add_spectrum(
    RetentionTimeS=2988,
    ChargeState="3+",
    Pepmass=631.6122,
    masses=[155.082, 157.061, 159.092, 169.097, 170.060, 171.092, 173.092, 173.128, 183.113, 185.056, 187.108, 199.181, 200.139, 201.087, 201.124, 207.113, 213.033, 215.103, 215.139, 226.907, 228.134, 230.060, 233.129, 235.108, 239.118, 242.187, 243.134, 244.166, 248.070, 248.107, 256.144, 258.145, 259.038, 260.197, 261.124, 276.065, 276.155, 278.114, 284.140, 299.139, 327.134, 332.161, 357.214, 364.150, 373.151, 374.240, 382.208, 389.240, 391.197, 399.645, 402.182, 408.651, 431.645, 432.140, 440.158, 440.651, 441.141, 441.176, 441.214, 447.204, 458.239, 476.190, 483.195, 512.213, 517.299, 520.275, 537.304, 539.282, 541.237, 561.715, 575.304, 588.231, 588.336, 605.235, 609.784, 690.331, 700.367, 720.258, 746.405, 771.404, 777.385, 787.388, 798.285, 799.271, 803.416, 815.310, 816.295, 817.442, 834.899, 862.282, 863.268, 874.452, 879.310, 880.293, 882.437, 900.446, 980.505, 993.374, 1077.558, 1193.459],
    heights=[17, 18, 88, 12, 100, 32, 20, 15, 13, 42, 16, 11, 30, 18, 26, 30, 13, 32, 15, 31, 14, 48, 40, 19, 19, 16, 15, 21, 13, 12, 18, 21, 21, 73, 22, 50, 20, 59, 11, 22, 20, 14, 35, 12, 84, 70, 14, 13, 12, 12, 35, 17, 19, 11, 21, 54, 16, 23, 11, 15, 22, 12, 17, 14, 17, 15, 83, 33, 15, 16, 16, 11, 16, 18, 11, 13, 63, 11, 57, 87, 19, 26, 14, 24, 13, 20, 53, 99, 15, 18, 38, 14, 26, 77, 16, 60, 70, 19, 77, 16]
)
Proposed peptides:
* C[Carbamidomethyl]DQ[Deamidated]M[Oxidation]RGDIEAYYNLK | 0.95
PTMs: carbamidomethylation on C1, deamidation on Q3 and oxidation on M4
Precursor mass error: +3.5 ppm
Bond coverage: 8 of 14
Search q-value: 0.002
Fragment assignments:
mz,ion
242.19,y2-H2O
248.07,a2
260.20,y2
276.07,b2
357.21,y3-NH3
364.15,internal EAY
374.24,y3
391.20,internal YNL
431.65,b7-H2O 2+
432.14,b7-NH3 2+
440.65,b7 2+
441.18,internal YYN
476.19,internal M[Oxidation]RGD
512.21,internal AYYN
520.28,y4-NH3
537.30,y4
561.72,b9 2+
588.23,b10-H2O 2+
700.37,y5
771.40,y6
816.30,b7-CH4SO
862.28,b7-H2O
863.27,b7-NH3
880.29,b7
882.44,y7-H2O
900.45,y7
993.37,b8
1193.46,b10

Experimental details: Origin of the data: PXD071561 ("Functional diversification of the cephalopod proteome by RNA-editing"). Organism: Doryteuthis pealeii. The digest was prepared with trypsin. Measured on Orbitrap Exploris 480 (HCD).